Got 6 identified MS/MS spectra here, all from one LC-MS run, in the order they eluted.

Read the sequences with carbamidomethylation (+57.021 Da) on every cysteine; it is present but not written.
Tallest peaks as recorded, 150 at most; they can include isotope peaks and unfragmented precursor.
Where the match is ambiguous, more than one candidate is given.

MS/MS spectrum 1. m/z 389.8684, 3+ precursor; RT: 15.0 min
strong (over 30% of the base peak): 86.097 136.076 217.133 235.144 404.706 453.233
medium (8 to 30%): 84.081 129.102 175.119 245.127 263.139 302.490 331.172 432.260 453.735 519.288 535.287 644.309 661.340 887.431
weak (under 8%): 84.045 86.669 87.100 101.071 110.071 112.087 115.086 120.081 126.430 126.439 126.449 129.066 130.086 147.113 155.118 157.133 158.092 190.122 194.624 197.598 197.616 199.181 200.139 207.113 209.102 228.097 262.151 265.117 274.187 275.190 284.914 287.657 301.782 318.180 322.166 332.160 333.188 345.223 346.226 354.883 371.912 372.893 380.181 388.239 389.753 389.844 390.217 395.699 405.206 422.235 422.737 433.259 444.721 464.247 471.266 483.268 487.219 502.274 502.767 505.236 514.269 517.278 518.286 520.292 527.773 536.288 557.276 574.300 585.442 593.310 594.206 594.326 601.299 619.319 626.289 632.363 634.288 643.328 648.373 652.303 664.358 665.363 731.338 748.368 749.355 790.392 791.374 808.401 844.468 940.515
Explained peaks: y8^2+ = 453.233, Y immonium = 136.076, a2 = 235.144, y7^2+ = 404.706, y1 = 175.119, y6^2+ = 331.172, y8^3+ = 302.490, y6-17 = 644.309, y6 = 661.340, b2-18 = 245.127, y8^2+ 13C = 453.735, b2 = 263.139, F immonium = 120.081, y3^2+ = 194.624, y7-17 = 791.374, y7 = 808.401, y3 = 388.239, R-17 immonium = 112.087, y8-17^2+ = 444.721, y5-17 = 557.276, y1-17 = 158.092, y7^2+ 13C = 405.206, y4 = 517.278, y6-18 = 643.328, int PFS = 332.160, y5 = 574.300, y9^2+ = 502.767, y7-18 = 790.392, y6-18^2+ = 322.166, y7-18^2+ = 395.699, E-18 immonium = 84.045, y5^2+ = 287.657, y4 13C = 518.286
Peptide: YVPFSGEGRR (very high)
Bond coverage: 8 of 9
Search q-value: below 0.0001
Protein: UBX domain-containing protein 1 (SMACR_03176, A0A8S8ZYP6)
Taxon: Sordaria macrospora
Looks chimeric with: KATYALSSAVR (3+, m/z 389.56): b2 = 200.139, y2 = 274.187, y3 = 345.223, b4 = 464.247, y5 = 519.288, b5 = 535.287, b6 = 648.373

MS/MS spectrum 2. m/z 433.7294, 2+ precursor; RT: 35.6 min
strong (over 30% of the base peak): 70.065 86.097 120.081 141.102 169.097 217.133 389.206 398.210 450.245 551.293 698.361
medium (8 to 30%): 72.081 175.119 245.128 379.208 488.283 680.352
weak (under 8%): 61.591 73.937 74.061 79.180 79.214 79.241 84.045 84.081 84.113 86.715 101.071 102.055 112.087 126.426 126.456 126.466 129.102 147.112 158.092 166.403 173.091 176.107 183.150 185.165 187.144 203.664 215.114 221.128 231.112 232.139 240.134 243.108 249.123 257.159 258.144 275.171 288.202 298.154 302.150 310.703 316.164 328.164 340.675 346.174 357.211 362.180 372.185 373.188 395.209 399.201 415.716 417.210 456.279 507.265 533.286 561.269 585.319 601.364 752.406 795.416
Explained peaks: y5 = 551.293, P immonium = 70.065, y6 = 698.361, a2 = 141.102, y4 = 450.245, b2 = 169.097, y7-18^2+ = 389.206, int PF-28 = 217.133, F immonium = 120.081, y7^2+ = 398.210, int PF = 245.128, y3 = 379.208, y6-18 = 680.352, y1 = 175.119, int PFT = 346.174, int FT-28 = 221.128, int FT = 249.123, b3 = 316.164, y2 = 232.139, b4-18 = 399.201, y3-17 = 362.180, y6-18^2+ = 340.675, y7 = 795.416, b3-18 = 298.154, y1-17 = 158.092, y5-18 = 533.286, int FT-18 = 231.112, int PFT-18 = 328.164, y2-17 = 215.114, R-17 immonium = 112.087, b4 = 417.210, int TA = 173.091, T immonium = 74.061
Peptide: APFTAFGR (very high)
Bond coverage: 7 of 7
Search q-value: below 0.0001
Protein: Nucleoporin NUP120 (SMACR_04276, A0A8S8ZYE1)
Taxon: Sordaria macrospora
Looks chimeric with: KEVVELLVNQK (3+, m/z 433.59): y1 = 147.112, b2 = 258.144, y2 = 275.171, b3 = 357.211, b4 = 456.279, y4 = 488.283, b5 = 585.319, y5 = 601.364

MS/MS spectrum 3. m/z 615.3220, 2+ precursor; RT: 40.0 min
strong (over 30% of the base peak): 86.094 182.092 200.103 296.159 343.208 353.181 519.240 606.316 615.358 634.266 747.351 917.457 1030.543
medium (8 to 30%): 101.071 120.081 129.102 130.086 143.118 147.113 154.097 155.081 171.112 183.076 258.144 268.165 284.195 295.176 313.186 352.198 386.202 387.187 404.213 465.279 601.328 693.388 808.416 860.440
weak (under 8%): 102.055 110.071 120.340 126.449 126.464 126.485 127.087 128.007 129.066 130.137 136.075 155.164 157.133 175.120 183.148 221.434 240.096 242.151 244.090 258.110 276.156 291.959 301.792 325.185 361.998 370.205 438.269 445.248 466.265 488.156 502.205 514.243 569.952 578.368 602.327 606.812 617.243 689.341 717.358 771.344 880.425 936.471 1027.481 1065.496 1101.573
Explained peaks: y8 = 917.457, y6 = 747.351, precursor-18^2+ = 606.316, y9 = 1030.543, y5 = 634.266, b4-17 = 353.181, L/I immonium = 86.094, b3-17 = 296.159, b2 = 200.103, b2-18 = 182.092, y4 = 519.240, y7 = 860.440, b3 = 313.186, b8-18 = 808.416, y3-17 = 387.187, a1 = 101.071, y1 = 147.113, y3 = 404.213, b5-18 = 465.279, b7-18 = 693.388, y1-18 = 129.102, b4-18 = 352.198, b3-18 = 295.176, int LG = 171.112, y1-17 = 130.086, b2-17 = 183.076, y2-18 = 258.144, int LG-28 = 143.118, int LGL = 284.195, y3-18 = 386.202, y10 = 1101.573, y2 = 276.156, b5-17 = 466.265, precursor-18^2+ 13C = 606.812, b9-18 = 936.471, int QE = 258.110, b6-18 = 578.368, y5-17 = 617.243, int ALG = 242.151, b4 = 370.205, E immonium = 102.055, int QE-18 = 240.096
Peptide: QALGLLDDQEK (very high)
Bond coverage: 10 of 10
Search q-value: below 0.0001
Protein: TauD/TfdA-like domain-containing protein (SMACR_12729, A0A8S8ZL79)
Taxon: Sordaria macrospora

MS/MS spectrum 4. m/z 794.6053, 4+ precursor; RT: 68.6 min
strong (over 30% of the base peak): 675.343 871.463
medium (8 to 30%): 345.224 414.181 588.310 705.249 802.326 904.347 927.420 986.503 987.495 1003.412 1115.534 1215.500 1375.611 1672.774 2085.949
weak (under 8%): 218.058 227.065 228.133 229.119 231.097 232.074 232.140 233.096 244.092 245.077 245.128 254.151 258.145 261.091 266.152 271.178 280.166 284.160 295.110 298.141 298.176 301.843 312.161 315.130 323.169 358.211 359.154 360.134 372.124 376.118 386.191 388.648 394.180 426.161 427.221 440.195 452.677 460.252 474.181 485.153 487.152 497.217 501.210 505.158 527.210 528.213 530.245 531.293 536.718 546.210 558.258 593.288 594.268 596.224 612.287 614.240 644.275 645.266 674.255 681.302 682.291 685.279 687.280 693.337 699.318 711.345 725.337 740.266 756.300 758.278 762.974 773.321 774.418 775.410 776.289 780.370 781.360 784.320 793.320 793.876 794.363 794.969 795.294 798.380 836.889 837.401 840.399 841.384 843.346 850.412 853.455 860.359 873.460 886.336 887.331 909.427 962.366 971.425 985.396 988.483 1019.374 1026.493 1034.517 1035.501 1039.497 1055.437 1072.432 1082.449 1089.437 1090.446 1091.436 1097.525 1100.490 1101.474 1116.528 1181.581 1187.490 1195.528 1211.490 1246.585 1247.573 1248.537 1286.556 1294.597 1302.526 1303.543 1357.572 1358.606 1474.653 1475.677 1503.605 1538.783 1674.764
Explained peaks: y9 = 871.463, y7 = 675.343, y6 = 588.310, b8 = 904.347, y3 = 345.224, y10 = 986.503, y13 = 1375.611, b9 = 1003.412, y16 = 1672.774, b6 = 705.249, y11 = 1115.534, int PVGC = 414.181, y20 = 2085.949, y8 = 774.418, y12 = 1246.585, b7 = 776.289, int PTVE = 427.221, b2 = 231.097, b10-18 = 1072.432, y11 13C = 1116.528, b8-18 = 886.336, y4 = 460.252, b7-18 = 758.278, int VSP = 284.160, y5 = 531.293, int MED = 376.118, y2 = 232.140, int PVG = 254.151, int CAQ = 360.134, int EM = 261.091, int VE = 229.119, int PTV-18 = 280.166, int ED = 245.077, int EM-28 = 233.096, b3 = 359.154, y11-18 = 1097.525, int QD = 244.092, b14 = 1503.605, b9-18 = 985.396, b5-18 = 527.210, b4 = 474.181, int ED-18 = 227.065, y9-18 = 853.455, y5^2+ = 266.152, b12 = 1286.556, y16^2+ = 836.889, int GC = 218.058, int EMED = 505.158, b11 = 1187.490, int PTVEM = 558.258, int QDA = 315.130, y13-17 = 1358.606, int AC = 232.074, b5-18 13C = 528.213, int PTV = 298.176, int QV = 228.133
Peptide: TEQDACAQVSPVGCPTVEMEDPVSGADLGR (very high)
Bond coverage: 23 of 29
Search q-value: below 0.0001
Protein: chitinase (SMACR_07398, A0A8S8ZNH4)
Taxon: Sordaria macrospora

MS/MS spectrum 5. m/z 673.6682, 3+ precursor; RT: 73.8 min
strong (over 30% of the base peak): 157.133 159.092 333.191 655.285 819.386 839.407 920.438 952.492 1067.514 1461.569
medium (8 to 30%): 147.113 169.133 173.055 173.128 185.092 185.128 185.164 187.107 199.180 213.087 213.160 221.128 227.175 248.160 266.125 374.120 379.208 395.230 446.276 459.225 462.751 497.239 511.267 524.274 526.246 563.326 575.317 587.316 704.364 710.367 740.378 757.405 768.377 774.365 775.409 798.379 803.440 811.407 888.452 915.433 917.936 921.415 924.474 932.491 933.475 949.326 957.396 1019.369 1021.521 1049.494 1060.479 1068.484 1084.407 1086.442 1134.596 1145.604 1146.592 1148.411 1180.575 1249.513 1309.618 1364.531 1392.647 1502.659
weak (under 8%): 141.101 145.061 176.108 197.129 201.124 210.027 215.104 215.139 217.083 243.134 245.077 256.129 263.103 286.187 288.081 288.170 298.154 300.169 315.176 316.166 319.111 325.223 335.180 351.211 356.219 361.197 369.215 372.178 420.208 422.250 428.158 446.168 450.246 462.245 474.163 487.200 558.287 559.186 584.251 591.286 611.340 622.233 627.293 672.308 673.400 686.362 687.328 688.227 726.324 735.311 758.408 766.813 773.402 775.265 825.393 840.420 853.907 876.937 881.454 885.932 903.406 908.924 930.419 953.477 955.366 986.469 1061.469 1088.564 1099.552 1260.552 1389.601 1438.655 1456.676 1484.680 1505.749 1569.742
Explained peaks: a2 = 157.133, b8 = 839.407, y7 = 920.438, y8 = 1067.514, y6 = 819.386, y2 = 333.191, b9 = 952.492, W immonium = 159.092, y5 = 704.364, y1 = 147.113, b2 = 185.128, int AGH = 266.125, y3 = 446.276, y15^2+ = 917.936, y4 = 575.317, b7 = 710.367, int IAGH = 379.208, b8-64 = 775.409, b6 = 563.326, y9 = 1180.575, y10 = 1309.618, y8-18 = 1049.494, int DEE = 374.120, a8 = 811.407, b5 = 450.246, b8^2+ = 420.208, b10 = 1099.552, y15-18^2+ = 908.924, y15-64^2+ = 885.932, y2-17 = 316.166, int DE = 245.077, int EL = 243.134, y7-17 = 903.406, int DEEL = 487.200, y13^2+ = 853.907, y12-64 = 1505.749, y11 = 1456.676, y5-17 = 687.328, int EEL = 372.178, int TD = 217.083, int EL-28 = 215.139, y12 = 1569.742, y11-18 = 1438.655, a5 = 422.250, y4-17 = 558.287, int LW = 300.169
Peptide: AIAGHLM[+15.9949]ELFTDEELWK (very high)
Bond coverage: 14 of 16
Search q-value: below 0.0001
Protein: Glycosyl transferase family 1 domain-containing protein (SMACR_05699, A0A8S8ZNX9)
Taxon: Sordaria macrospora

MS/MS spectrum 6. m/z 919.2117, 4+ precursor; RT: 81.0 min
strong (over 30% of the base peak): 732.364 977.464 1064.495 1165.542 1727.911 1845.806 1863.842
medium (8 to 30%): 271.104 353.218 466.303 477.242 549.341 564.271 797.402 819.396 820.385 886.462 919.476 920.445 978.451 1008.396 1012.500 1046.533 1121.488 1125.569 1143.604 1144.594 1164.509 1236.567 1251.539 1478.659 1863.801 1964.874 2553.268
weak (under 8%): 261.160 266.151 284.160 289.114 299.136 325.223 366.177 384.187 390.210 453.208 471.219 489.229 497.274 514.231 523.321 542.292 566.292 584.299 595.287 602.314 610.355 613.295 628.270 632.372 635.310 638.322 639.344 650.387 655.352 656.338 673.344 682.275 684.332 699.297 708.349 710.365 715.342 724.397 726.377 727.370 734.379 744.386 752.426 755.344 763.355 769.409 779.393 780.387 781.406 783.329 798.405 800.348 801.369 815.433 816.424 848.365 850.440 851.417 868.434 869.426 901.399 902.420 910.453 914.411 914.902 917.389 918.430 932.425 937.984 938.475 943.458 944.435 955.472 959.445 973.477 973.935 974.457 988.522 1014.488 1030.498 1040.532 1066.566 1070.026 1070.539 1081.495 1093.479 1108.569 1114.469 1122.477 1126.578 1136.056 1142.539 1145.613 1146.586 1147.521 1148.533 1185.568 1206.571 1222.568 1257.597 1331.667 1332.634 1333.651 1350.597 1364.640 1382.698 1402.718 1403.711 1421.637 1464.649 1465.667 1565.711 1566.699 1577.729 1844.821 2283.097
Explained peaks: y7 = 732.364, y19 = 1863.842, y12 = 1165.542, y11 = 1064.495, y10 = 977.464, y8 = 819.396, int IPAA = 353.218, y13 = 1236.567, y5 = 564.271, b12-18 = 1012.500, y20 = 1964.874, b13 = 1143.604, int PAAIL = 466.303, y4 = 477.242, b10 = 886.462, b3-18 = 271.104, b8 = 744.386, int PSNTNN = 628.270, b9 = 815.433, y15 = 1464.649, b3 = 289.114, y12-18 = 1147.521, b4-18 = 384.187, y10-18 = 959.445, y3 = 390.210, b8-18 = 726.377, y19^2+ = 932.425, b10-17 = 869.426, b11-18 = 955.472, y6 = 635.310, b6-18 = 584.299, b8-17 = 727.370, b5 = 489.229, y20-18^2+ = 973.935, b6 = 602.314, b5-18 = 471.219, y16 = 1565.711, b7 = 673.344, y12-18 13C = 1148.533, int PSN = 299.136, y22-17^2+ = 1081.495, y26-17^2+ = 1257.597, y7-17 = 715.342
Peptide: SNSISIAAAASGIPAAILTTPSNTNNATSGTSPASSSQR (very high)
Bond coverage: 22 of 38
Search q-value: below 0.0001
Protein: Trafficking protein particle complex II-specific subunit 65 IgD3 domain-containing protein (SMACR_02794, A0A8S9A3P8)
Taxon: Sordaria macrospora
Looks chimeric with: LFVGGLSWNTDDNMLR (2+, m/z 919.45): b2 = 261.160, y9 = 1164.509, y10 = 1251.539, y12 = 1421.637, y13 = 1478.659, y14 = 1577.729

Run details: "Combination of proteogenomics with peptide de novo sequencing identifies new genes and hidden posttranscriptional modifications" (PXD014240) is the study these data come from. This one is from Sordaria macrospora. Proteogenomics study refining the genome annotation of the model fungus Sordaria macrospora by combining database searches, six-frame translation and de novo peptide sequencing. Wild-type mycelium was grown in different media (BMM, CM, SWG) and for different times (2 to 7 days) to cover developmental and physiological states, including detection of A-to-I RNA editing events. Sample conditions: strain: R19027 (wild type); genotype: wild type; genome: PRJNA391581; material: mycelium; time: 7 days; medium: BMM liquid medium; method: trypsin digestion, pH 8. Digestion: trypsin.